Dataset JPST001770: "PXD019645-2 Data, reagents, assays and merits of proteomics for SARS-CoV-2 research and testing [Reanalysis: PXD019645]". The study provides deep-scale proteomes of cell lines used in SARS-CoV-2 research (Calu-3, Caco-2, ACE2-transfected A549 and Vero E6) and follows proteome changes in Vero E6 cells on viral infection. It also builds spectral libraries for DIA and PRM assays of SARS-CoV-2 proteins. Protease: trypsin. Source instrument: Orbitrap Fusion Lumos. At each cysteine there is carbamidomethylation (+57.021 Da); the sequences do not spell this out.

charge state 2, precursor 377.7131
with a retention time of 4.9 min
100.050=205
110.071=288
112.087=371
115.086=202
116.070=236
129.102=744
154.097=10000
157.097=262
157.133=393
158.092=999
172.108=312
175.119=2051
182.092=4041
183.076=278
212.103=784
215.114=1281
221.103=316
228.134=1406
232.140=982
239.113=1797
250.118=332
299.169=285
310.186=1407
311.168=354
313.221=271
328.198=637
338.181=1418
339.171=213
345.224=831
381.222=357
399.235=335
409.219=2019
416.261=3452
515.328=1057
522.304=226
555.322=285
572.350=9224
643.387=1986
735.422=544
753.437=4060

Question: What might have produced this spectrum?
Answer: (pyro)-QAGVAIGR
Probability: 0.99

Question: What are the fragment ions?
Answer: R-NH3 immonium = 112.09, int GV-CO = 129.10, int GV = 157.10, y1-NH3 = 158.09, y1 = 175.12, b2 = 183.08, a3 = 212.10, y2-NH3 = 215.11, int AGV = 228.13, y2 = 232.14, int AGVA = 299.17, y3-NH3 = 328.20, y3 = 345.22, y4-NH3 = 399.24, y4 = 416.26, y5 = 515.33, y6-NH3 = 555.32, y6 = 572.35, y7 = 643.39

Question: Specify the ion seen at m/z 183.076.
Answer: m/z 183.076 = b2; the first 2 residues (QA), charge 1+.

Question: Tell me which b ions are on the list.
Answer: b2.